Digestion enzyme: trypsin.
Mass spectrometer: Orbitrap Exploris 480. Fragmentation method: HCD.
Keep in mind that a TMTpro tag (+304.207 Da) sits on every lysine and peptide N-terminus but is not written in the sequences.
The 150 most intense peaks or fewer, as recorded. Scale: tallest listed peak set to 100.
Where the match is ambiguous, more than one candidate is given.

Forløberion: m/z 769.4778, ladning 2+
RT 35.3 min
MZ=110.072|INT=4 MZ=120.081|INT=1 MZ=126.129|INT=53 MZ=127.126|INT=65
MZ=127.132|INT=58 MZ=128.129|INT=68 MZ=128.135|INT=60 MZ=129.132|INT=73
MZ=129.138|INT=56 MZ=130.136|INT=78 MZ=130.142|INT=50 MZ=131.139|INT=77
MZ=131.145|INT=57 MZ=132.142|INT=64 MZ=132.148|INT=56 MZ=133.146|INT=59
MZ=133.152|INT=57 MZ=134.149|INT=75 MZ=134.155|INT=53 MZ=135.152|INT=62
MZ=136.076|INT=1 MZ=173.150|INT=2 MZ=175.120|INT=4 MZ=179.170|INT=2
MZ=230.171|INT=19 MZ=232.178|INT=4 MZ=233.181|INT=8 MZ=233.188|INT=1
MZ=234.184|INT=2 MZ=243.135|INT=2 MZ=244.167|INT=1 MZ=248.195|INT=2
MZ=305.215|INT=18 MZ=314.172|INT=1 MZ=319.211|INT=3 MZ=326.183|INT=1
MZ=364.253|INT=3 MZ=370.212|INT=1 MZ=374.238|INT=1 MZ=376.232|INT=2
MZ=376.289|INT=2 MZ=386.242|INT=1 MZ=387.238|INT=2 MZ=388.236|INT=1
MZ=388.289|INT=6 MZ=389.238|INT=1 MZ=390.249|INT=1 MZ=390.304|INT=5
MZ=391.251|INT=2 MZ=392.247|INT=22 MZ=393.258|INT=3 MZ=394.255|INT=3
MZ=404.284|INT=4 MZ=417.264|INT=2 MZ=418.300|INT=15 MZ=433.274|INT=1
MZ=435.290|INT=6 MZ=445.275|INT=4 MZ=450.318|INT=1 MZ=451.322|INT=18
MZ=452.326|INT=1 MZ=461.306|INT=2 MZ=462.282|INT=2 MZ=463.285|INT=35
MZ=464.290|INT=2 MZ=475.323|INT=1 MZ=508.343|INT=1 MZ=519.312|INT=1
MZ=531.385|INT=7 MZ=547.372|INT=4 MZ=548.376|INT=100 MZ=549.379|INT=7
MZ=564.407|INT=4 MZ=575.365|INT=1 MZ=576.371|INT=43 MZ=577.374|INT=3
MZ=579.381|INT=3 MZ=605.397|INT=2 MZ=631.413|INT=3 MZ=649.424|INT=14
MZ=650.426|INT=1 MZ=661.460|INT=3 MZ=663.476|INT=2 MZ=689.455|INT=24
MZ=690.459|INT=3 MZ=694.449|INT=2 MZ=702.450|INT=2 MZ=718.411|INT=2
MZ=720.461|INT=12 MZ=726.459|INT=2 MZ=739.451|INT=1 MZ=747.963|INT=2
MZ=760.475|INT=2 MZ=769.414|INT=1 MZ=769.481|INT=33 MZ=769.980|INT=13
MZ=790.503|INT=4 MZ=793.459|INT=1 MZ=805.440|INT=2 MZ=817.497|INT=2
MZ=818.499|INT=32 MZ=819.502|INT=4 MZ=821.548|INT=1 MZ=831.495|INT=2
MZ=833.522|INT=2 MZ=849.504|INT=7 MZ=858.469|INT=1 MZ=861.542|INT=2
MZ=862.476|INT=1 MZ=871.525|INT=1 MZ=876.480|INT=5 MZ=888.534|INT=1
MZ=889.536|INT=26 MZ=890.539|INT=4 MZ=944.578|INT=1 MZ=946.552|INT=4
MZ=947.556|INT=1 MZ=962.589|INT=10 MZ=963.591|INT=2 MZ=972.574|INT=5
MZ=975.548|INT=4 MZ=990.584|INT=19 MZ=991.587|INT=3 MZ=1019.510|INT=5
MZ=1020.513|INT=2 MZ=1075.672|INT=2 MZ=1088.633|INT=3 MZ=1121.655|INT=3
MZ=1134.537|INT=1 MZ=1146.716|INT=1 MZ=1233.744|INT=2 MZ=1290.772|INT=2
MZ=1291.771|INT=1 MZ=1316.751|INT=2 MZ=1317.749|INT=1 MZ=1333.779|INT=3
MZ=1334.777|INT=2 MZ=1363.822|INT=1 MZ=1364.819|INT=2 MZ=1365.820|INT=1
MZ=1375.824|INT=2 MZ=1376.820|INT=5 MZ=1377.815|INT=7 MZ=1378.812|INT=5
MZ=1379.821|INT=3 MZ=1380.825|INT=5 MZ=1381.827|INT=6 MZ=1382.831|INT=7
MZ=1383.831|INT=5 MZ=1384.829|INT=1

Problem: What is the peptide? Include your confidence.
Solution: SAILEATPK 0.99

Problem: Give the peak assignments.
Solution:
451.322  y1
548.376  y2
649.424  y3
720.461  y4
849.504  y5
962.589  y6
1075.672  y7
1146.716  y8
392.247  b1
463.285  b2
576.371  b3
689.455  b4
818.499  b5
889.536  b6
990.584  b7
631.413  y3-H2O
702.450  y4-H2O
831.495  y5-H2O
944.578  y6-H2O
445.275  b2-H2O
871.525  b6-H2O
972.574  b7-H2O
364.253  a1
435.290  a2
661.460  a4
790.503  a5
861.542  a6
760.475  parent-H2O^2
769.481  parent^2
243.135  int(LE)
314.172  int(LEA)
305.215  intact tag
126.129  tag reporter
127.126  tag reporter
127.132  tag reporter
128.129  tag reporter
128.135  tag reporter
129.132  tag reporter
129.138  tag reporter
130.136  tag reporter
130.142  tag reporter
131.139  tag reporter
131.145  tag reporter
132.142  tag reporter
132.148  tag reporter
133.146  tag reporter
133.152  tag reporter
134.149  tag reporter
134.155  tag reporter
135.152  tag reporter
452.326  y1 isotope
464.290  b2 isotope
549.379  y2 isotope
577.374  b3 isotope
650.426  y3 isotope
690.459  b4 isotope
769.980  parent^2 isotope
819.502  b5 isotope
890.539  b6 isotope
963.591  y6 isotope
991.587  b7 isotope